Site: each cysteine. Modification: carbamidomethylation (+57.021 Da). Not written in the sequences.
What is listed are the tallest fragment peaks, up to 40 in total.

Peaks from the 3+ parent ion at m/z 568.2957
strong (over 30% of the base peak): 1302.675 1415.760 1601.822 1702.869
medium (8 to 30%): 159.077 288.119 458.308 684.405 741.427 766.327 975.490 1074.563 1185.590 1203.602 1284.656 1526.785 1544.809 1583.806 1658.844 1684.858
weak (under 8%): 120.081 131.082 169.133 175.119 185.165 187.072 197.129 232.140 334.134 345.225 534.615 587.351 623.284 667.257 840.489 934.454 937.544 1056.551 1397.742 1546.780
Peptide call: TGEIVEVPVGPELLGR and a calcium ion in place of two protons (+37.947 Da), position not fixed by the fragments
Probability: 90%
Close rivals: n/a
Source protein: ATP synthase subunit alpha (BJF96_g10129, A0A2J8E1K6)
Location: 134-149
Taxon: Verticillium dahliae
Observed mass: 1701.865 Da
Interpreted peaks: 131.08 -> a2, 159.08 -> b2, 169.13 -> internal-VP-CO, 175.12 -> y1, 187.07 -> internal-GE, 197.13 -> internal-VP, 232.14 -> y2, 288.12 -> b3, 345.23 -> y3, 458.31 -> y4, 534.62 -> y15+++, 587.35 -> y5, 667.26 -> b6, 684.41 -> y6, 741.43 -> y7, 766.33 -> b7, 840.49 -> y8, 937.54 -> y9, 1185.59 -> y11-H2O, 1203.60 -> y11, 1284.66 -> y12-H2O, 1302.68 -> y12, 1397.74 -> y13-H2O, 1415.76 -> y13, 1526.79 -> y14-H2O, 1544.81 -> y14, 1583.81 -> y15-H2O, 1601.82 -> y15, 1702.87 -> p

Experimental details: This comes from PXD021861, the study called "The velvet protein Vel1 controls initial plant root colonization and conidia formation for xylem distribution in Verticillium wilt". In terms of species, the sample is from Verticillium dahliae JR2. Sample conditions: strain: JR2; material: mycelium; medium: potato dextrose medium; time: 72 h growth; extract: GFP-Trap affinity pull-down. Protease: trypsin. The data come from Q Exactive HF. Fragments with a clear isotope pattern were recalculated as singly charged ions.